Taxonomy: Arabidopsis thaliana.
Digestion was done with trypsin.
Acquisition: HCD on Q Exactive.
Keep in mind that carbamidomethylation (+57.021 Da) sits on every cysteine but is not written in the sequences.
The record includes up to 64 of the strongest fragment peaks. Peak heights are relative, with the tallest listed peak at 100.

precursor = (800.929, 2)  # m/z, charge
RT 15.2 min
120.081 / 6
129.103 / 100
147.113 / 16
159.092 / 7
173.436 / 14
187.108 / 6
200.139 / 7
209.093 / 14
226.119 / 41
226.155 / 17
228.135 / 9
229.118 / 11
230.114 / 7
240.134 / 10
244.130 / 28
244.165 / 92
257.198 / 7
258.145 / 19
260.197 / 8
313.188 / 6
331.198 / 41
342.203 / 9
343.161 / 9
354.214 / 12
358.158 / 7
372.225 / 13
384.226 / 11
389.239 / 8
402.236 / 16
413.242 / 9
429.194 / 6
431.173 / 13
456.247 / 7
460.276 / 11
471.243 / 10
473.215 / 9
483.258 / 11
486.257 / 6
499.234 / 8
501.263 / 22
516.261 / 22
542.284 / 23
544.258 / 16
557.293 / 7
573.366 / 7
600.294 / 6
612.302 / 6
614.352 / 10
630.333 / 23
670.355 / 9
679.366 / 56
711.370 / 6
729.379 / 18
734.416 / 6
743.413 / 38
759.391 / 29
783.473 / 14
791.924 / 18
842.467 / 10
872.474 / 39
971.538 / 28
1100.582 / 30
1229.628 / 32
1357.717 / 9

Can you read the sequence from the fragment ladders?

At charge 2+, a precursor m/z of 800.929 gives a neutral mass of 1599.843 Da.

y ions in order from the C-terminus, measured from water plus a proton (19.018):
y1 147.113: +128.095 = K
y2 244.165: +97.052 = P
y3 331.198: +87.033 = S
y4 402.236: +71.038 = A
y? 759.391: +357.155 = residues not identified by this step
y? 872.474: +113.083 = L/I
y? 971.538: +99.064 = V
y? 1100.582: +129.044 = E
y? 1229.628: +129.046 = E
y? 1357.717: +128.089 = K
Going from the last y ion to the whole peptide (MH+): 243.13 = a gap (could be D + K, or R + S, in either order)

b series, N-terminal end first, starting from the mass of a proton (1.007):
b2 244.130: +243.123 = a gap (could be D + K, or R + S, in either order)
b3 372.225: +128.095 = K
b4 501.263: +129.038 = E
b6 729.379: +228.116 = a gap (could be D + L/I, or E + V, in either order)
b7 842.467: +113.088 = L/I

The steps fix <gap 243.123>KEEVL<gap 357.155>ASPK, where a mass stands for residues that they leave open. Read L as L or I.

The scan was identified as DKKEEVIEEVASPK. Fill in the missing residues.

DK weighs 243.122, for the gap of 243.123.
EEV weighs 357.154, for the gap of 357.155.
Total: 1599.836 Da calculated, 1599.843 Da from the precursor.

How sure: 0.99
Labelled peaks: 129.103 is y1-18 | 147.113 is y1 | 226.119 is b2-18 | 226.155 is y2-18 | 229.118 is EV internal | 240.134 is KE-18 internal | 244.130 is b2 | 244.165 is y2 | 257.198 is KK internal | 258.145 is KE internal | 313.188 is y3-18 | 331.198 is y3 | 342.203 is EVI internal | 354.214 is b3-18 | 372.225 is b3 | 384.226 is y4-18 | 402.236 is y4 | 471.243 is EEVI internal | 483.258 is b4-18 | 486.257 is b8^2 | 501.263 is b4 | 542.284 is y10-17^2 | 612.302 is b5-18 | 670.355 is y12-18^2 | 679.366 is y12^2 | 711.370 is b6-18 | 729.379 is b6 | 743.413 is y13^2 | 759.391 is y7 | 791.924 is parent-18^2 | 842.467 is b7 | 872.474 is y8 | 971.538 is y9 | 1100.582 is y10 | 1229.628 is y11 | 1357.717 is y12